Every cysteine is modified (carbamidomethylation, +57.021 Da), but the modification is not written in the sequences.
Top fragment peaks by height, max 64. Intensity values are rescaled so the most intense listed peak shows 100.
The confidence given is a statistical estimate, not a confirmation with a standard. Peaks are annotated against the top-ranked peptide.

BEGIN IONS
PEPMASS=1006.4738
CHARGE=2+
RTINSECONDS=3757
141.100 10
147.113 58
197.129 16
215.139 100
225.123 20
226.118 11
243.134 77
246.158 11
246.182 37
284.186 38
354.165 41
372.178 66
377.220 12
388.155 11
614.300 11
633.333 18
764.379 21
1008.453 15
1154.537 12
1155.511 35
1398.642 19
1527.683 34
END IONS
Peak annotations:
147.113: y1
246.182: y2
377.220: y3
633.333: y6
764.379: y7
1008.453: y9
1155.511: y10
1398.642: y12
1527.683: y13
243.134: b2
372.178: b3
614.300: b5
225.123: b2-18
354.165: b3-18
215.139: a2
Match: EIELEDKFEN[Deamidated]MGAQMVK (very strong, 98%)
Modifications: deamidation on N10 | Elemental formula: C86H138N20O31S2 | Calculated mass: 2010.9278 Da | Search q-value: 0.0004 | Source protein: Chaperonin GroEL (groEL, P0A6F7) | Position in protein: 59-75 | Protein's organism: Escherichia coli | Residues whose order the peaks leave open: E1-I2, D6-K7, E9-N10, G12-Q14

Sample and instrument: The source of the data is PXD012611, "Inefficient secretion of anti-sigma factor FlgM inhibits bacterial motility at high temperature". Source species: Escherichia coli. Conditions of this sample: run type: fraction series; material: cells; pool: peptides of all growth temperatures (37°C and 42°C); extract: high pH reversed-phase peptide fraction. The enzyme used for digestion was trypsin. The data come from Q Exactive.